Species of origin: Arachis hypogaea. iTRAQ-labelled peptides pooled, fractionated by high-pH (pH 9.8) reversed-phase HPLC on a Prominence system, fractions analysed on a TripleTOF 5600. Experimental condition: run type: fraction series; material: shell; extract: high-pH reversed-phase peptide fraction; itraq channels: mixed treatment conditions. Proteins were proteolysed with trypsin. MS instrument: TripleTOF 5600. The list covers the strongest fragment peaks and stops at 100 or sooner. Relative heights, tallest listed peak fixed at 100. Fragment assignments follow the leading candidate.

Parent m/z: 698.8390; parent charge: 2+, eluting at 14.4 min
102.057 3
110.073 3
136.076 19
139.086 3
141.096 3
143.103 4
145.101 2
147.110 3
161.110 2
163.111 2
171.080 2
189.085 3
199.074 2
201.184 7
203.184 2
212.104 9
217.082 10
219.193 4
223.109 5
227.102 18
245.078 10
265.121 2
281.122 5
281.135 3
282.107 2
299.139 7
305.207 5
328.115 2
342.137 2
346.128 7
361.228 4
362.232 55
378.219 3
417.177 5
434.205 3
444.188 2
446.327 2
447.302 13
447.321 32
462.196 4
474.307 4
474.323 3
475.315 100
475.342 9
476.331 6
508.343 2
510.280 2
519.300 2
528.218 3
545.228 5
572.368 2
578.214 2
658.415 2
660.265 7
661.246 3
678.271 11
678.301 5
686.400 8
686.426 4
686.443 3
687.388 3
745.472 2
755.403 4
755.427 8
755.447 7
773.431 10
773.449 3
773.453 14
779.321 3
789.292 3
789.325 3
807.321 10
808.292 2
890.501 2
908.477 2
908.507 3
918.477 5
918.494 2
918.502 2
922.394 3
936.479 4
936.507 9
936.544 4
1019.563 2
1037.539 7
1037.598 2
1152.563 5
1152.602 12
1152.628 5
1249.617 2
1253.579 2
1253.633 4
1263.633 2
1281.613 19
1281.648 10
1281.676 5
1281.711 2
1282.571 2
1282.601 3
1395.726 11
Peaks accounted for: 922.394 [y8]; 362.232 [b1]; 475.315 [b2]; 572.368 [b3]; 686.426 [b4]; 773.449 [b5]; 936.507 [b6]; 1037.539 [b7]; 1152.602 [b8]; 1281.613 [b9]; 227.102 [y2-H2O]; 807.321 [y7-H2O]; 808.292 [y7-NH3]; 755.427 [b5-H2O]; 918.502 [b6-H2O]; 1019.563 [b7-H2O]; 1263.633 [b9-H2O]; 447.321 [a2]; 658.415 [a4]; 908.507 [a6]; 1253.633 [a9]; 189.085 [internal TD-CO]; 212.104 [internal PN]; 217.082 [internal TD]; 245.078 [internal DE]; 462.196 [internal PNSY]; 678.271 [internal PNSYTD]; 136.076 [imm Y]
Proposed peptide: [iTRAQ8plex]-GIPNSYTDEP
Match probability: 0.99
Other possibilities: nothing close
Mods: an iTRAQ 8-plex tag on the N-terminus | Elemental formula: C54[13C]7H93N14[15N]O22 | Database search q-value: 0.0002 | From protein: Cytochrome b (cob, A0A8F2YUY6) | Location: 379-388 | Taxon: Arachis hypogaea | Order not fixed by the main ion series: none